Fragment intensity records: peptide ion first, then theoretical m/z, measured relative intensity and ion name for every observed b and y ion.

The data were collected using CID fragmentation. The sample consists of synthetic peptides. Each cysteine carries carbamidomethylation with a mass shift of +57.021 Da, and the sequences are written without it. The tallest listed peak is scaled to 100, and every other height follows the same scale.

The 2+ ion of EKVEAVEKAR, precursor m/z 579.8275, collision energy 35
<pre>
175.119	8 (y1)
246.156	9 (y2)
258.145	9 (b2)
301.685	1 (y5(2+))
337.203	2 (y6(2+))
357.213	22 (b3)
374.251	25 (y3)
393.206	5 (b7(2+))
401.725	4 (y7(2+))
451.259	24 (y8(2+))
457.253	6 (b8(2+))
486.256	22 (b4)
492.772	6 (b9(2+))
503.294	36 (y4)
515.306	54 (y9(2+))
557.293	100 (b5)
602.362	24 (y5)
656.361	2 (b6)
673.399	53 (y6)
785.404	13 (b7)
802.442	75 (y7)
901.510	76 (y8)
913.499	8 (b8)
984.536	3 (b9)
1029.605	4 (y9)
</pre>

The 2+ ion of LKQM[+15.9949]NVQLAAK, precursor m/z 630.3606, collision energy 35
<pre>
218.150	11 (y2)
242.186	27 (b2)
289.187	21 (y3)
315.203	1 (y6(2+))
316.165	1 (b5(2+))
365.699	1 (b6(2+))
370.245	18 (b3)
372.224	1 (y7(2+))
402.271	25 (y4)
429.729	2 (b7(2+))
445.742	2 (y8(2+))
486.271	2 (b8(2+))
509.771	39 (y9(2+))
517.280	7 (b4)
521.789	4 (b9(2+))
530.330	31 (y5)
557.308	32 (b10(2+))
573.819	62 (y10(2+))
730.392	11 (b6)
743.441	27 (y7)
858.450	13 (b7)
890.476	43 (y8)
971.534	19 (b8)
1018.535	100 (y9)
1042.571	23 (b9)
1113.609	31 (b10)
1146.630	1 (y10)
</pre>

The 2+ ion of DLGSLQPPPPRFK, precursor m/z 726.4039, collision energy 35
<pre>
229.118	1 (b2)
286.140	1 (b3)
294.181	1 (y2)
371.224	1 (y6(2+))
373.172	5 (b4)
419.750	4 (y7(2+))
450.282	2 (y3)
486.256	7 (b5)
540.322	1 (y9(2+))
547.335	1 (y4)
583.838	1 (y10(2+))
612.348	5 (y11(2+))
614.314	14 (b6)
644.388	4 (y5)
668.890	21 (y12(2+))
711.367	4 (b7)
741.441	10 (y6)
808.420	1 (b8)
838.493	100 (y7)
905.473	1 (b9)
966.552	9 (y8)
1002.525	1 (b10)
1079.636	1 (y9)
1158.627	1 (b11)
1166.668	1 (y10)
1223.690	1 (y11)
1305.695	1 (b12)
1336.774	1 (y12)
</pre>

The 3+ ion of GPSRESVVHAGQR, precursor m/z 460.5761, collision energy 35
<pre>
152.092	1 (y2(2+))
155.081	1 (b2)
175.119	5 (y1)
180.603	1 (y3(2+))
199.611	1 (b4(2+))
216.122	1 (y4(2+))
242.114	1 (b3)
264.132	1 (b5(2+))
284.651	70 (y5(2+))
303.178	1 (y2)
307.648	1 (b6(2+))
334.185	13 (y6(2+))
357.182	2 (b7(2+))
360.199	41 (y3)
398.215	4 (b4)
406.717	2 (b8(2+))
427.236	6 (y8(2+))
431.236	100 (y4)
475.246	60 (b9(2+))
491.757	1 (y9(2+))
510.765	20 (b10(2+))
527.257	6 (b5)
539.275	3 (b11(2+))
568.295	58 (y5)
603.305	6 (b12(2+))
613.323	5 (y11(2+))
614.289	4 (b6)
661.850	1 (y12(2+))
667.363	8 (y6)
713.358	28 (b7)
766.432	1 (y7)
812.426	48 (b8)
853.464	1 (y8)
949.485	1 (b9)
982.506	1 (y9)
1020.522	1 (b10)
1077.544	1 (b11)
</pre>

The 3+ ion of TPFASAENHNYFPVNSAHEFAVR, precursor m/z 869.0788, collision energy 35
<pre>
274.187	1 (y2)
311.171	4 (y5(2+))
345.224	4 (y3)
346.176	5 (b3)
379.701	7 (y6(2+))
415.219	3 (y7(2+))
417.213	8 (b4)
458.735	4 (y8(2+))
478.217	3 (b9(2+))
492.293	15 (y4)
504.245	4 (b5)
515.757	14 (y9(2+))
535.239	13 (b10(2+))
565.291	3 (y10(2+))
575.282	3 (b6)
613.817	91 (y11(2+))
616.770	37 (b11(2+))
621.336	18 (y5)
687.352	21 (y12(2+))
690.304	19 (b12(2+))
704.325	8 (b7)
738.831	9 (b13(2+))
758.394	38 (y6)
768.883	9 (y13(2+))
788.365	7 (b14(2+))
818.368	7 (b8)
825.905	11 (y14(2+))
829.432	24 (y7)
845.386	5 (b15(2+))
888.902	3 (b16(2+))
894.434	16 (y15(2+))
916.464	22 (y8)
924.421	1 (b17(2+))
951.456	25 (y16(2+))
955.427	7 (b9)
992.950	5 (b18(2+))
1015.977	23 (y17(2+))
1030.506	42 (y9)
1051.496	33 (y18(2+))
1057.472	11 (b19(2+))
1069.470	6 (b10)
1095.012	62 (y19(2+))
1129.575	11 (y10)
1130.530	47 (y20(2+))
1131.006	47 (b20(2+))
1166.525	8 (b21(2+))
1204.064	42 (y21(2+))
1216.059	11 (b22(2+))
1226.628	100 (y11)
1232.533	17 (b11)
1252.591	1 (y22(2+))
1373.696	15 (y12)
1379.601	46 (b12)
1476.654	1 (b13)
1536.759	4 (y13)
1575.723	4 (b14)
1650.802	1 (y14)
1689.766	1 (b15)
1776.798	1 (b16)
1787.861	1 (y15)
1847.835	2 (b17)
1901.904	1 (y16)
</pre>

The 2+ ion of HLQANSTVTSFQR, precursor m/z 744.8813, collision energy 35
<pre>
251.150	30 (b2)
303.178	2 (y2)
326.164	1 (b6(2+))
369.201	1 (y6(2+))
376.688	1 (b7(2+))
379.209	3 (b3)
419.725	1 (y7(2+))
426.222	1 (b8(2+))
450.246	10 (y3)
463.241	1 (y8(2+))
476.746	1 (b9(2+))
520.262	1 (y9(2+))
537.278	10 (y4)
555.781	1 (y10(2+))
564.289	8 (b5)
593.796	1 (b11(2+))
638.326	23 (y5)
651.321	5 (b6)
657.826	1 (b12(2+))
676.352	9 (y12(2+))
737.394	20 (y6)
752.369	1 (b7)
838.442	13 (y7)
851.437	8 (b8)
925.474	19 (y8)
952.485	4 (b9)
1039.517	29 (y9)
1110.554	50 (y10)
1186.585	2 (b11)
1238.612	100 (y11)
1314.644	5 (b12)
1351.696	10 (y12)
</pre>